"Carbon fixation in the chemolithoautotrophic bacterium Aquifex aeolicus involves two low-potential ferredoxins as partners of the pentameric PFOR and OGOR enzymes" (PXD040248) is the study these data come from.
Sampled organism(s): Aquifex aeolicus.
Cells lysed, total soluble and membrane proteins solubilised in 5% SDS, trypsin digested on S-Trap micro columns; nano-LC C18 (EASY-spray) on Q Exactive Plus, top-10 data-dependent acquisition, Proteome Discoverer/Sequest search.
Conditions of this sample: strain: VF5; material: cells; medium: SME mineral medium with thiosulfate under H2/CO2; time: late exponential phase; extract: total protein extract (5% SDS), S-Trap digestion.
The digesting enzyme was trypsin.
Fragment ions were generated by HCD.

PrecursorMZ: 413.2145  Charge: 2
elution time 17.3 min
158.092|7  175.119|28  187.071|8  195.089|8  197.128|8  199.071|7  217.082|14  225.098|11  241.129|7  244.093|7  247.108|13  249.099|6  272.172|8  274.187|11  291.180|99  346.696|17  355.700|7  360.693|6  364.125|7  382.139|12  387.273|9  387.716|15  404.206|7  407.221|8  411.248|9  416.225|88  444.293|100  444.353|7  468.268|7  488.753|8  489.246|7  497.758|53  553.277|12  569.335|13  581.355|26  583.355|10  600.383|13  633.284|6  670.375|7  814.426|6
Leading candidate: DEHGIVR
Reliability: very strong, 99%
Mods: none | Chemical formula: C34H56N12O12 | Theoretical neutral mass: 824.4141 Da | Mass error: +0.5 ppm | Bond coverage: 6 of 6 | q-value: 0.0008 | Protein: DNA-directed RNA polymerase subunit beta (rpoB, O67762) | Taxon: Aquifex aeolicus | Stretches of unproven order: none
Annotation:
| m/z | ion |
|---|---|
| 175.119 | y1 |
| 274.187 | y2 |
| 387.273 | y3 |
| 444.293 | y4 |
| 581.355 | y5 |
| 291.180 | y5^2 |
| 355.700 | y6^2 |
| 382.139 | b3 |
| 158.092 | y1-NH3 |
| 346.696 | y6-H2O^2 |
| 364.125 | b3-H2O |
| 217.082 | a2 |
| 404.206 | p-H2O^2 |
| 195.089 | int HG |